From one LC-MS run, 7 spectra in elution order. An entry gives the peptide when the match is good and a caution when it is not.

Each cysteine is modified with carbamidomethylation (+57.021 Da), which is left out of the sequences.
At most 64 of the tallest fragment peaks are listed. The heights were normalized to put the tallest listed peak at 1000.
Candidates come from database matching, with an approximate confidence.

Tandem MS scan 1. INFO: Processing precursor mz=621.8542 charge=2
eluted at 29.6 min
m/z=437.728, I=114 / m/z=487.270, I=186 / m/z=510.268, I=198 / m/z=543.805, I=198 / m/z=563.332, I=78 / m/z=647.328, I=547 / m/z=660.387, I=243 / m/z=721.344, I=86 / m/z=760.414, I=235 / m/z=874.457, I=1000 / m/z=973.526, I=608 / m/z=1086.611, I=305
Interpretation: GVLVNIHYTAR (secure)
Mods: none
Precursor mass error: +4.7 ppm
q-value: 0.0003
Ion assignments: y7^2 (437.728) | y8^2 (487.270) | y4 (510.268) | y9^2 (543.805) | y5 (647.328) | y6 (760.414) | y7 (874.457) | y8 (973.526) | y9 (1086.611)

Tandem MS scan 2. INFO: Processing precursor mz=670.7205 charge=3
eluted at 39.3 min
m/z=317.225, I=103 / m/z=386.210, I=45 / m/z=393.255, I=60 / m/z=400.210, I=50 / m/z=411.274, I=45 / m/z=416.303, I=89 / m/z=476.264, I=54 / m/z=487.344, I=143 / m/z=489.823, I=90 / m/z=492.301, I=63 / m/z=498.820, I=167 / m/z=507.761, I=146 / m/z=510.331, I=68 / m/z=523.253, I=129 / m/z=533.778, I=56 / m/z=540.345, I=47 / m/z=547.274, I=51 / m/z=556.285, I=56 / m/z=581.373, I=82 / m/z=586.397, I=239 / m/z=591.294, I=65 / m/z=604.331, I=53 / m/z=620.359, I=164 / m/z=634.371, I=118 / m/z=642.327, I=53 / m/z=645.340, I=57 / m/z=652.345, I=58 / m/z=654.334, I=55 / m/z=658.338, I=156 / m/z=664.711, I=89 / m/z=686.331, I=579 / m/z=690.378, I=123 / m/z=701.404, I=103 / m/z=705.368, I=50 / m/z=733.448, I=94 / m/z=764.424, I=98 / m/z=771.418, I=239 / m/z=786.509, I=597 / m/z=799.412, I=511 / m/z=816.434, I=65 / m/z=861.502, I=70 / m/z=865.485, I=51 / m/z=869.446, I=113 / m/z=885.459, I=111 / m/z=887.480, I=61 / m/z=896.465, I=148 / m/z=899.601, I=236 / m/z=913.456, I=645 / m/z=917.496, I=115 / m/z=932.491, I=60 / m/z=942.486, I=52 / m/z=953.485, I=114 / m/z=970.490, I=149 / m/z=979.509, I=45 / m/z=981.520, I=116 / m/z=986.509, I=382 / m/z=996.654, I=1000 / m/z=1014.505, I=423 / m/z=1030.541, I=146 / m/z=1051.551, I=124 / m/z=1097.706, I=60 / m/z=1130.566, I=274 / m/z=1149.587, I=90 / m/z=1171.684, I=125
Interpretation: DRPPGYLNTPLTVVAVGIK (probable)
Mods: none
Precursor mass error: +4.3 ppm
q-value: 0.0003
Ion assignments: y3 (317.225) | b7^2 (400.210) | y10-18^2 (489.823) | y10^2 (498.820) | b9^2 (507.761) | int PLTVV (510.331) | y11-18^2 (540.345) | b10-18^2 (547.274) | b10^2 (556.285) | int PLTVVA (581.373) | y6 (586.397) | int PPGYLN (642.327) | b12-18^2 (654.334) | a6 (658.338) | precursor-18^3 (664.711) | b6 (686.331) | a7 (771.418) | y8 (786.509) | b7 (799.412) | y17-17^2 (861.502) | a8 (885.459) | y9 (899.601) | b8 (913.456) | a9 (986.509) | y10 (996.654) | b9 (1014.505) | y11 (1097.706)

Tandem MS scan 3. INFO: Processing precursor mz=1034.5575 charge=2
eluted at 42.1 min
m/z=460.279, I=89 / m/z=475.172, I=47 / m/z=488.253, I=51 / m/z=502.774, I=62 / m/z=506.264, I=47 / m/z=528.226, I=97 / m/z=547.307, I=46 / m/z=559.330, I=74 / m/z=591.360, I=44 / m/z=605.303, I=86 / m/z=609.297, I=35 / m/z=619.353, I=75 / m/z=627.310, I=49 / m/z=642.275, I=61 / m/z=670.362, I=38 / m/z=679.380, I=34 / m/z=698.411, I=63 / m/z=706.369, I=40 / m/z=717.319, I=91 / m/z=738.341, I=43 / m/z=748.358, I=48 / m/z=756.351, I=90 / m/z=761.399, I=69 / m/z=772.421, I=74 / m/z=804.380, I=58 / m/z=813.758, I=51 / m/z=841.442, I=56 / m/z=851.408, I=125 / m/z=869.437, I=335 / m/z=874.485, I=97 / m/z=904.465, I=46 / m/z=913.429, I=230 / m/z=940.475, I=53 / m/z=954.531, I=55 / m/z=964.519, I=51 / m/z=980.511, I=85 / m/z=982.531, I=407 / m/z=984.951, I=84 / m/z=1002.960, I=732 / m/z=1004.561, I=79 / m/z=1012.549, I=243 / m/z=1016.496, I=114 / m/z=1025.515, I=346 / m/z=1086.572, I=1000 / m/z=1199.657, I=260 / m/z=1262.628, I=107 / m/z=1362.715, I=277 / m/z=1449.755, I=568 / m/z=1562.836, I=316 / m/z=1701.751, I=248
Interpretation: KFETLSYLPDLSDVELAK (probable)
Mods: none
Precursor mass error: +11.0 ppm
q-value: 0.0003
Ion assignments: y4 (460.279) | b4-18 (488.253) | b4 (506.264) | b5 (619.353) | b6 (706.369) | y7 (761.399) | b7 (869.437) | y8 (874.485) | a8 (954.531) | b8-18 (964.519) | b8 (982.531) | y10 (1086.572) | y11 (1199.657) | y12 (1362.715) | y13 (1449.755) | y14 (1562.836)

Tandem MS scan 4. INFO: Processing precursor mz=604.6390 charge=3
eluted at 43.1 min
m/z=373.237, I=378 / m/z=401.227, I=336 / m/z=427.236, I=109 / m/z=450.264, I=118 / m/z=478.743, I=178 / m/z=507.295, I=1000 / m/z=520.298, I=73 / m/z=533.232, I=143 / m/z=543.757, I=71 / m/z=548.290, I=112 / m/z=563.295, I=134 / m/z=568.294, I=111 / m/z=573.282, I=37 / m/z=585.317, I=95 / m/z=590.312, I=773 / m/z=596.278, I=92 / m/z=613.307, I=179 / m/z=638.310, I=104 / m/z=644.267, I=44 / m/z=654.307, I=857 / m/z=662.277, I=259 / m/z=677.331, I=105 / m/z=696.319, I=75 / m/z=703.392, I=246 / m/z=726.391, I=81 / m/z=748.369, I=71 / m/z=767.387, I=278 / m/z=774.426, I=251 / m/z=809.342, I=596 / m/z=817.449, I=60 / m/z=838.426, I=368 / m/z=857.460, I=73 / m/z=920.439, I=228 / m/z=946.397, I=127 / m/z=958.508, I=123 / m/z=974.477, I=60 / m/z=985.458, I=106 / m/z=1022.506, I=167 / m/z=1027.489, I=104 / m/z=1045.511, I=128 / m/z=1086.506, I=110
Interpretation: LANQWLTM[Oxidation]ALM[Oxidation]GGFAR (probable)
Mods: oxidation on M8 and oxidation on M11
Precursor mass error: +5.1 ppm
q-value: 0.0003
Ion assignments: b4 (427.236) | y10^2 (543.757) | a5 (585.317) | b5-17 (596.278) | b5 (613.307) | y6 (654.307) | y7-64 (703.392) | b6 (726.391) | y13-18^2 (748.369) | y7 (767.387) | y8-64 (774.426) | y8 (838.426) | b8 (974.477) | y9 (985.458) | y10-64 (1022.506) | b9 (1045.511) | y10 (1086.506)

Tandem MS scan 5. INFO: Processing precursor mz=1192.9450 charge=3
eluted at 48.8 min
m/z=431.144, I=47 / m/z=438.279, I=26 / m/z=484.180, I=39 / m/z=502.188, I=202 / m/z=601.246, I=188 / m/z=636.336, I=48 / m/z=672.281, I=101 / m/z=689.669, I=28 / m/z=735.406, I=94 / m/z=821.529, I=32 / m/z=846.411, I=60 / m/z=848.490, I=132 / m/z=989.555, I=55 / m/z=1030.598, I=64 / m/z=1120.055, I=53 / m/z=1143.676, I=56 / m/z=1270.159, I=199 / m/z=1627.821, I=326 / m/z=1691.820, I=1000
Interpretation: [Acetyl]-SGDEAVAAPVVPPVAEAAVIPEDM[Oxidation]DVSTALELTVR (uncertain)
Ion assignments: b4 (431.144) | b5 (502.188) | b6 (601.246) | b7 (672.281) | y15^2 (846.411) | y9 (989.555) | y24^2 (1270.159) | y15-64 (1627.821) | y15 (1691.820)

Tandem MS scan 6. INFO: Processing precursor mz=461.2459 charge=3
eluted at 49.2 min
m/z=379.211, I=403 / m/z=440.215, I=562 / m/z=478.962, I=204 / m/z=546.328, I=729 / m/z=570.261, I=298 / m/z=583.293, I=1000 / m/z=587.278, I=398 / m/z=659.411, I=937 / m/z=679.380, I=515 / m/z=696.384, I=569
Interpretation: NPIDFVLGFMTK (probable)
Mods: none
Precursor mass error: +3.4 ppm
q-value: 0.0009
Ion assignments: b4 (440.215) | b5-17 (570.261) | y5 (583.293) | b5 (587.278) | y6 (696.384)

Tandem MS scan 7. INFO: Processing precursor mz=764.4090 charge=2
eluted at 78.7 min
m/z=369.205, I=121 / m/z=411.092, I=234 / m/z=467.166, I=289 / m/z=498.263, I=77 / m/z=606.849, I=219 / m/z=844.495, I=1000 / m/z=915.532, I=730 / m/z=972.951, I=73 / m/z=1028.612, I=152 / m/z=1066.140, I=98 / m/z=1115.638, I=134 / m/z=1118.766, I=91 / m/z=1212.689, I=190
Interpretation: EGEPSIAPSLTLTGR (probable)
Mods: none
Precursor mass error: +6.2 ppm
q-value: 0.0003
Ion assignments: y12^2 (606.849) | y8 (844.495) | y9 (915.532) | y10 (1028.612) | y11 (1115.638) | y12 (1212.689)

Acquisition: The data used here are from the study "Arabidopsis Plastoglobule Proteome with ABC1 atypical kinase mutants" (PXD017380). The sample originates from Arabidopsis thaliana. The sample: strain: Col-0; time: 2.5 weeks growth; medium: soil, 16 hour photoperiod. The digest was prepared with trypsin. The instrument in this experiment was Q Exactive.